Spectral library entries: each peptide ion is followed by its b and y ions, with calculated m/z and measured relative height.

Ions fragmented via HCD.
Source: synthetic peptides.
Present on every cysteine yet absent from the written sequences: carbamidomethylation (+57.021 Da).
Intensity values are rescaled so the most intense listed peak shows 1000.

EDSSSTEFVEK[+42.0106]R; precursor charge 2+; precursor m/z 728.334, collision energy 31
	175.119;170 y1
	245.077;210 b2
	332.109;90 b3
	345.224;330 y2
	419.141;30 b4
	474.267;560 y3
	573.336;520 y4
	720.404;1000 y5
	736.263;20 b7
	849.446;650 y6
	950.494;710 y7
	1037.526;670 y8
	1124.558;300 y9
	1211.590;260 y10
	1326.617;20 y11

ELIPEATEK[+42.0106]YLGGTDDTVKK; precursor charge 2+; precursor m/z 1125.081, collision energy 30
	147.113;40 y1
	243.134;470 b2
	275.208;120 y2
	356.218;80 b3
	475.324;30 y4
	590.351;90 y5
	705.378;30 y6
	834.428;40 y15^2+
	863.447;90 y8
	920.468;380 y9
	947.476;1000 y17^2+
	1004.018;110 y18^2+
	1033.552;210 y10
	1196.616;200 y11
	1366.721;100 y12
	1495.764;40 y13
	1596.812;40 y14

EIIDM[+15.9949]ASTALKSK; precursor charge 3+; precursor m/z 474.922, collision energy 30
	147.113;110 y1
	234.145;240 y2
	243.134;110 b2
	324.208;40 y6^2+
	362.240;180 y3
	367.724;50 y7^2+
	403.243;90 y8^2+
	471.245;10 b4
	475.324;70 y4
	476.760;350 y9^2+
	534.274;1000 y10^2+
	546.361;190 y5
	590.816;410 y11^2+
	647.409;270 y6
	734.441;380 y7
	805.478;440 y8
	952.513;50 y9
	1067.540;60 y10

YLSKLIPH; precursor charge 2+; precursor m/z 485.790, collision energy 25
	156.077;340 y1
	253.130;930 y2
	277.155;380 b2
	347.716;400 y6^2+
	364.187;60 b3
	366.214;90 y3
	404.258;250 y7^2+
	408.255;10 b7^2+
	479.298;130 y4
	492.282;60 b4
	605.366;140 b5
	607.393;100 y5
	694.425;1000 y6
	718.450;410 b6
	807.509;100 y7
	815.503;200 b7

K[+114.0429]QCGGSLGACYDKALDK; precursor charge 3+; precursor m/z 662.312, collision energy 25
	147.113;80 y1
	262.140;110 y2
	371.204;190 b2
	375.224;40 y3
	426.727;40 y7^2+
	446.261;40 y4
	451.711;50 b8^2+
	487.230;40 b9^2+
	506.742;140 y8^2+
	531.234;40 b3
	542.261;100 y9^2+
	570.771;180 y10^2+
	574.356;100 y5
	627.313;60 y11^2+
	645.277;50 b5
	689.383;60 y6
	706.290;40 b12^2+
	727.851;230 y14^2+
	732.309;110 b6
	805.856;70 b14^2+
	807.866;1000 y15^2+
	845.393;100 b7
	852.446;170 y7
	862.398;110 b15^2+
	871.895;110 y16^2+
	902.415;60 b8
	919.912;200 b16^2+
	973.452;90 b9
	1012.477;200 y8
	1083.514;50 y9
	1140.535;160 y10

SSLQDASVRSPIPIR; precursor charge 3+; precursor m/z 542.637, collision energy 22
	175.071;130 b2
	288.155;40 b3
	385.256;30 y3
	416.214;50 b4
	419.767;30 y7^2+
	469.301;30 y8^2+
	472.743;20 b9^2+
	512.817;130 y9^2+
	516.259;20 b10^2+
	548.335;170 y10^2+
	595.393;20 y5
	605.849;640 y11^2+
	621.328;50 b12^2+
	669.878;1000 y12^2+
	682.425;20 y6
	726.420;570 y13^2+
	769.936;60 y14^2+

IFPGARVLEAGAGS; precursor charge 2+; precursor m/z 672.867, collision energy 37
	106.050;200 y1
	163.071;420 y2
	234.108;40 y3
	261.160;170 b2
	291.130;40 y4
	362.167;30 y5
	491.210;10 y6
	542.791;20 y12^2+
	642.372;30 b6
	741.441;30 b7
	854.525;20 b8
	859.463;20 y9
	930.500;20 y10
	983.567;80 b9
	987.522;110 y11
	1054.604;20 b10
	1084.575;1000 y12
	1111.626;60 b11
	1182.663;10 b12
	1231.643;20 y13

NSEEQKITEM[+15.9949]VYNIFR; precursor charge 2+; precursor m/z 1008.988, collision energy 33
	175.119;403 y1
	202.082;328 b2
	322.187;224 y2
	331.125;358 b3
	435.271;104 y3
	460.167;552 b4
	549.314;284 y4
	588.226;343 b5
	712.378;358 y5
	715.379;388 y11^2+
	779.408;179 y12^2+
	811.446;373 y6
	829.405;657 b7
	843.930;45 y13^2+
	908.451;60 y14^2+
	951.967;75 y15^2+
	958.482;343 y7
	1087.524;239 y8
	1188.572;1000 y9
	1301.656;657 y10
	1429.751;239 y11

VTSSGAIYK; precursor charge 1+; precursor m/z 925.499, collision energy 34
	147.113;220 y1
	201.123;130 b2
	310.176;810 y2
	375.187;20 b4
	423.260;540 y3
	432.209;100 b5
	494.297;230 y4
	503.246;1000 b6
	551.319;300 y5
	616.330;360 b7
	638.351;270 y6
	725.383;360 y7
	779.393;70 b8
	826.430;190 y8

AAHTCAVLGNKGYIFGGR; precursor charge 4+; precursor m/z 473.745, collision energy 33
	175.119;140 y1
	218.619;70 y4^2+
	232.140;40 y2
	271.113;50 b5^2+
	280.140;130 b3
	289.162;490 y3
	306.632;110 b6^2+
	381.188;100 b4
	436.230;770 y4
	449.251;160 y8^2+
	506.272;90 y9^2+
	534.783;430 y10^2+
	538.280;10 y15^3+
	541.219;280 b5
	549.314;290 y5
	573.287;20 b17^3+
	590.798;80 b12^2+
	591.325;690 y11^2+
	612.256;810 b6
	640.859;50 y12^2+
	672.330;40 b13^2+
	711.324;300 b7
	712.378;270 y6
	769.399;1000 y7
	824.408;50 b8
	881.430;20 b9
	897.494;110 y8
	995.473;20 b10
	1011.537;20 y9
	1068.558;50 y10

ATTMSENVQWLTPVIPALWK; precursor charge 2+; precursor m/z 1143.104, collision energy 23
	333.192;120 y2
	405.180;10 b4
	446.276;60 y3
	492.212;10 b5
	517.313;10 y4
	614.366;1000 y5
	621.255;20 b6
	727.450;140 y6
	735.298;60 b7
	834.366;260 b8
	923.571;810 y8
	962.425;140 b9
	1024.619;540 y9
	1137.703;300 y10
	1148.504;150 b10
	1261.588;160 b11
	1323.782;220 y11
	1362.636;200 b12
	1451.841;180 y12
	1550.909;20 y13
	1558.757;20 b14
	1664.952;20 y14
	1671.841;70 b15